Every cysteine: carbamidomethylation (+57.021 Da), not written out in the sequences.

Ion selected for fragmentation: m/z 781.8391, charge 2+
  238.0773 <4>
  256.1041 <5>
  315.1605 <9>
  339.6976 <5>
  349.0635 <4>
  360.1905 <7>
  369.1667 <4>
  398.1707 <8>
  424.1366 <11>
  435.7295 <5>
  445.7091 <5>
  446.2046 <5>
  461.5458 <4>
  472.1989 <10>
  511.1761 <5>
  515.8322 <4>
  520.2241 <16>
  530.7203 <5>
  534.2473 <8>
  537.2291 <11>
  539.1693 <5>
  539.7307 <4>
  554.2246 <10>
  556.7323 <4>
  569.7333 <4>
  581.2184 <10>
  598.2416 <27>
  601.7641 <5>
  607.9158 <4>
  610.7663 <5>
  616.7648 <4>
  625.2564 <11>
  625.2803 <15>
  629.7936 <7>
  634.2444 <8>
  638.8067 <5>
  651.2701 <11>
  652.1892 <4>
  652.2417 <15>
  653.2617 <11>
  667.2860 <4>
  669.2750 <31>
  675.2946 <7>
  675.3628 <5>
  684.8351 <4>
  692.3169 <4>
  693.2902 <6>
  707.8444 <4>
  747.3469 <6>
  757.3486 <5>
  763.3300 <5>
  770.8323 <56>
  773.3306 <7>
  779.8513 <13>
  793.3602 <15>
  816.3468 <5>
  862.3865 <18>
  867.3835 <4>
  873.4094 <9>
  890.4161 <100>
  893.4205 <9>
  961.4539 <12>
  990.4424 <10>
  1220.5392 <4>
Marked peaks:
mz,ion
520.22,y(4)
747.35,y(6) +NL
862.39,y(7) +D
990.44,y(8) +Q
1220.54,y(10) +ET
610.77,y(10)++
675.29,y(11)++ +E
472.20,b(5)
816.35,b(8) +TQD
601.76,y(10)-H2O++
773.33,parent-NH3++
ID: AAAEETQDNLCQGR, probability 0.85 or something else, probability 0.15
Modifications: only the fixed ones; Elemental formula: C60H99N21O26S; Explained intensity: 14%; Termini: one end was not made by the enzyme

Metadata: Digest: trypsin.